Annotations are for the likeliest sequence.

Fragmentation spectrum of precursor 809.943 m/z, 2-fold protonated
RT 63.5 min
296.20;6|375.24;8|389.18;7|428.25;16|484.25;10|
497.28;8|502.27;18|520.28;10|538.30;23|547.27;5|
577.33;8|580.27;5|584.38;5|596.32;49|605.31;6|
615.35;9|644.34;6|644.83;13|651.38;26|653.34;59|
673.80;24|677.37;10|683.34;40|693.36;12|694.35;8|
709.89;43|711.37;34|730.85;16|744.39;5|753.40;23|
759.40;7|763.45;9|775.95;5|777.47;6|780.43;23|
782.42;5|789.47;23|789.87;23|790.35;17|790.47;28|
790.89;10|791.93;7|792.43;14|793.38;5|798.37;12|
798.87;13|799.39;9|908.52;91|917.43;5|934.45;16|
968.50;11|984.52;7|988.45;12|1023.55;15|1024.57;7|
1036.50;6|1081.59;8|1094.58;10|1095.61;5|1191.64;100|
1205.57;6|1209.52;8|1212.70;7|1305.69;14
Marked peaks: y10 1191.64, y7 908.52, y11^2 653.34, y10^2 596.32, y12^2 709.89, b7 711.37, y5 651.38, y4 538.30, y13^2 753.40, y6 780.43, b4 428.25, y8 1023.55, y11 1305.69, y11-NH3^2 644.83, b7-H2O 693.36, b9 968.50, y9 1094.58, y3 375.24, b10 1081.59, b3-H2O 296.20, y11-H2O^2 644.34, y13-H2O^2 744.39
Suggested sequence: LSINPADKELYISR 0.99
Molecular formula: C72H119N19O23; Calculated monoisotopic mass: 1617.8726 Da; Bond coverage: 11 of 13; Precursor neutral mass: 1617.871 Da; Residues whose order the peaks leave open: I12-R14

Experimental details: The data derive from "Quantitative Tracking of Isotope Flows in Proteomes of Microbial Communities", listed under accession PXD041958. Sample details: organism: acid mine drainage microbial community; material: biofilm; time: time point 0; setting: laboratory bioreactor, 40 °C, aerobic. Digestion: trypsin. The mass spectrometer used was LTQ Orbitrap Velos, with CID as the fragmentation method.